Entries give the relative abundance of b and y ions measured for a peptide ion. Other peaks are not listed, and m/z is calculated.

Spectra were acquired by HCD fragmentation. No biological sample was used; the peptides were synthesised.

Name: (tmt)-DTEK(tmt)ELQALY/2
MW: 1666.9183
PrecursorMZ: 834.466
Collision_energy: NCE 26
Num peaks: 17
295.165 1 y2
345.197 5 b1
446.245 1 b2
531.298 7 b5^2+
575.287 4 b3
587.840 10 b6^2+
651.869 46 b7^2+
687.387 83 b8^2+
743.930 100 b9^2+
932.545 2 b4
1061.588 4 b5
1093.646 3 y7
1174.672 4 b6
1222.688 1 y8
1302.731 3 b7
1323.736 5 y9
1373.768 2 b8

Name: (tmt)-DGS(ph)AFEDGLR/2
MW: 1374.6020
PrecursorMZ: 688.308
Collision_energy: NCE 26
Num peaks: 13
175.119 33 y1
288.203 3 y2
345.224 100 y3
402.219 5 b2
460.251 18 y4
569.217 2 b3
589.294 5 y5
736.362 6 y6
787.323 5 b5
807.400 17 y7
916.365 7 b6
1031.419 16 y9
1088.413 3 b8

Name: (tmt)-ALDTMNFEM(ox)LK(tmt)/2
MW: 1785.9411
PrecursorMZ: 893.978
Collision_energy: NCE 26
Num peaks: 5
301.207 20 b1
376.276 40 y1
414.291 20 b2
529.318 100 b3
1258.637 40 y8

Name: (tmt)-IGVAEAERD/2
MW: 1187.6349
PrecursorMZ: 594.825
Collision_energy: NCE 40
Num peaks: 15
134.045 9 y1
290.146 44 y2
343.254 39 b1
400.276 40 b2
419.188 7 y3
490.226 61 y4
499.344 60 b3
528.306 17 b8^2+
570.381 50 b4
619.268 7 y5
690.305 21 y6
699.424 100 b5
770.461 39 b6
846.395 75 y8
899.504 30 b7